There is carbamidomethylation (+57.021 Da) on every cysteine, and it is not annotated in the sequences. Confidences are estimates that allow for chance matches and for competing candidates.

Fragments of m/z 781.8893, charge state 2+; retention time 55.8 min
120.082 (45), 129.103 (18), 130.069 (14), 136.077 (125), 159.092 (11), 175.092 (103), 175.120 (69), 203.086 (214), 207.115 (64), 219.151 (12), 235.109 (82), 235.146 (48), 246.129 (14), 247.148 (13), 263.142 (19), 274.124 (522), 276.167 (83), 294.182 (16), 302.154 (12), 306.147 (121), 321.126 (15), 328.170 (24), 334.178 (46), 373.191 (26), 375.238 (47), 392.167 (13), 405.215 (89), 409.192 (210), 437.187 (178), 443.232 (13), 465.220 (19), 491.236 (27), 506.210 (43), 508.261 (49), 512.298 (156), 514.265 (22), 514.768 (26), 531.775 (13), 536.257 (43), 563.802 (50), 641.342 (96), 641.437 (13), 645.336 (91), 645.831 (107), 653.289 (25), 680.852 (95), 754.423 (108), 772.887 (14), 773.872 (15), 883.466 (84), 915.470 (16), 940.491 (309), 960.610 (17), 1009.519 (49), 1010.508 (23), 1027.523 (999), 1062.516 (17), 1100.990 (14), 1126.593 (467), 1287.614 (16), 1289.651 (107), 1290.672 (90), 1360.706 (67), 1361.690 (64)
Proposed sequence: MAAYVSGELEHVTR (confidence 99%)
Calculated monoisotopic mass: 1561.7559 Da | Error: +5.2 ppm | Intensity explained: 89% | Bond coverage: 12 of 13 | Source protein: ATP-dependent 6-phosphofructokinase, liver type (PFKL, P17858) | Protein's organism: Homo sapiens | Precursor neutral mass: 1561.764 Da
Peaks accounted for: 136.077 [Imm-Y], 175.092 [a2], 175.120 [y1], 203.086 [b2], 207.115 [internal AY-CO], 235.109 [internal AY], 235.146 [internal YV-CO], 246.129 [a3], 263.142 [internal YV], 274.124 [b3], 276.167 [y2], 306.147 [internal AAY], 334.178 [internal AYV], 375.238 [y3], 405.215 [internal AAYV], 409.192 [a4], 437.187 [b4], 508.261 [a5], 512.298 [y4], 514.265 [y9++], 514.768 [y9++ iso1], 536.257 [b5], 563.802 [y10++], 641.342 [y5], 645.336 [y11++], 645.831 [y11++ iso1], 680.852 [y12++], 754.423 [y6], 772.887 [precursor-H2O++], 883.466 [y7], 940.491 [y8], 1009.519 [y9-H2O], 1010.508 [y9-NH3], 1027.523 [y9], 1126.593 [y10], 1287.614 [b12], 1289.651 [y11], 1360.706 [y12]

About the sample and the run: The sample originates from Homo sapiens. Peptides were fragmented with HCD.